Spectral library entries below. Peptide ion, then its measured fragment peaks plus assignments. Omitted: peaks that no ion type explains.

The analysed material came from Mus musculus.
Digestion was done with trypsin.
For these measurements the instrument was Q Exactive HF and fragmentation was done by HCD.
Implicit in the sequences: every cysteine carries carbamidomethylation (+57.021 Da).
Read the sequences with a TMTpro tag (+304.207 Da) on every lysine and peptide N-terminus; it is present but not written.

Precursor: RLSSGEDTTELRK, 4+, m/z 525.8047
231.16/6 [b1++], 305.21/59 [cleaved tag], 360.76/100 [y3++], 403.25/6 [b5++], 451.32/59 [y1]
467.77/13 [b6++], 516.27/6 [b7-H2O++], 557.37/23 [b2-NH3], 566.80/9 [b8-H2O++], 575.80/12 [b8++]
583.84/17 [y7++], 590.39/21 [y2-NH3], 617.32/29 [b9-H2O++], 626.33/15 [b9++], 644.41/12 [b3-NH3]
690.85/43 [b10++], 703.48/8 [y3-NH3], 720.39/7 [y10++], 731.44/8 [b4-NH3], 763.90/5 [y11++]
788.46/10 [b5-NH3], 820.44/6 [y12++], 1049.56/9 [b7]
Confidence: near certain

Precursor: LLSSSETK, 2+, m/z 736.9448
201.12/2 [internal-LS], 305.21/61 [cleaved tag], 390.30/47 [a1], 418.30/100 [b1], 451.32/45 [y1]
503.39/6 [a2], 531.38/44 [b2], 534.36/2 [y2-H2O], 552.37/38 [y2], 590.42/3 [a3]
600.40/5 [b3-H2O], 618.41/20 [b3], 663.40/4 [y3-H2O], 677.45/4 [a4], 681.41/12 [y3]
687.44/8 [b4-H2O], 705.45/10 [b4], 727.94/2 [prec-H2O++], 764.48/2 [a5], 768.44/11 [y4]
774.46/5 [b5-H2O], 792.48/7 [b5], 837.46/3 [y5-H2O], 855.47/12 [y5], 893.52/7 [a6]
903.51/5 [b6-H2O], 921.52/17 [b6], 924.49/2 [y6-H2O], 942.51/19 [y6], 1004.56/2 [b7-H2O]
1022.57/7 [b7], 1037.58/2 [y7-H2O], 1055.59/19 [y7]
Confidence: near certain

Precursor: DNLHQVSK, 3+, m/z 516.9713
200.14/4 [internal-NL-CO], 223.16/1 [internal-LH-CO], 228.13/1 [internal-NL], 251.15/2 [internal-LH], 266.12/12 [internal-HQ]
269.68/2 [y2++], 305.21/9 [cleaved tag], 365.19/3 [internal-NLH], 374.24/4 [y4-H2O++], 392.72/17 [b4++]
420.24/29 [b1], 447.74/1 [b5-H2O++], 451.32/23 [y1], 451.77/1 [y5++], 456.75/16 [b5++]
493.25/2 [internal-NLHQ], 520.34/3 [y2-H2O], 534.28/77 [b2], 538.35/49 [y2], 556.82/1 [y7-NH3++]
619.37/50 [a3], 619.40/2 [y3-H2O], 629.36/2 [b3-H2O], 637.42/28 [y3], 647.37/100 [b3]
747.47/3 [y4-H2O], 748.45/8 [y4-NH3], 756.43/7 [a4], 765.48/8 [y4], 784.43/9 [b4]
902.54/2 [y5], 912.48/3 [b5]
Confidence: near certain